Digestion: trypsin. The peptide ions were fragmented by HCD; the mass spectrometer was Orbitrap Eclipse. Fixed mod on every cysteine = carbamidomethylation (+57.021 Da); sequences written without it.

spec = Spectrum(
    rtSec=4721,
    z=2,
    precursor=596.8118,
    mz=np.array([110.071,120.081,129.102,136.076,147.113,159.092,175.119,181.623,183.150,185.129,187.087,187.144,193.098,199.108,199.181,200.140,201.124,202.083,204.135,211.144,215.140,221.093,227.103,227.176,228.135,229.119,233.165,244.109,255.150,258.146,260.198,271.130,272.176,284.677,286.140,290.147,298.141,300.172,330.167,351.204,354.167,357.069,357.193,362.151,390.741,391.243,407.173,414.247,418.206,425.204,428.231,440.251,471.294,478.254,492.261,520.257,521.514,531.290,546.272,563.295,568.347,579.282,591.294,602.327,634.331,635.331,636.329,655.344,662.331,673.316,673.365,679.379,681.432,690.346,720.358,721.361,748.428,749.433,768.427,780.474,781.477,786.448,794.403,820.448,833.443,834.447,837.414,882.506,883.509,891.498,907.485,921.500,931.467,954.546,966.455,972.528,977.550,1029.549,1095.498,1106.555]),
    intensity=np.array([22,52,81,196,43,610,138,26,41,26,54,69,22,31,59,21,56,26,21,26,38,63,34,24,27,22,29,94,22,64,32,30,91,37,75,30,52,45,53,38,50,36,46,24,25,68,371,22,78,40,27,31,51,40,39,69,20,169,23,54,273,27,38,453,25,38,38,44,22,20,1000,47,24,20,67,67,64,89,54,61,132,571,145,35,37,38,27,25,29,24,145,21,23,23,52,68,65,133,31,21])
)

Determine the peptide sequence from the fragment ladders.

The precursor sits at m/z 596.8118 with charge 2+, so the neutral mass is 1191.609 Da.

Stepping through the y ions from the C-terminus, beginning from water plus a proton (19.018):
y1 175.119: +156.101 = R
y2 290.147: +115.028 = D
y3 418.206: +128.059 = Q
y4 531.290: +113.084 = L/I
y5 602.327: +71.037 = A
y6 673.365: +71.038 = A
y7 786.448: +113.083 = L/I
y8 972.528: +186.080 = W
y9 1029.549: +57.021 = G
The last y ion falls 163.07 short of MH+, which corresponds to Y

With a proton (1.007) as the starting point, the b ladder from the N-terminus reads:
b2 221.093: +220.086 = a gap that could be G + Y
b3 407.173: +186.080 = W
b4 520.257: +113.084 = L/I
b5 591.294: +71.037 = A
b6 662.331: +71.037 = A

Calculated mass 1191.604 Da; matched peptide YGWLAALQDR. Telling L from I takes more than these masses.

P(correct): 0.99
Ions assigned:
- immonium Y, 136.08
- immonium W, 159.09
- y1, 175.12
- int LA, 185.13
- a2, 193.10
- b2, 221.09
- int GW, 244.11
- int WL-28, 272.18
- y2, 290.15
- int WL, 300.17
- int GWL, 357.19
- b3, 407.17
- y3, 418.21
- int GWLA, 428.23
- y8-17^2, 478.25
- a4, 492.26
- b4, 520.26
- y4, 531.29
- a5, 563.30
- b5, 591.29
- y5, 602.33
- b6, 662.33
- y6, 673.37
- y7, 786.45
- y8, 972.53
- y9, 1029.55
Probable second peptide in the scan: SKFDELIASNLPPNLK (3+), giving y1 147.11, y2 260.20, y4 471.29, y5 568.35, y6 681.43, b6 720.36, b7 833.44, y8 882.51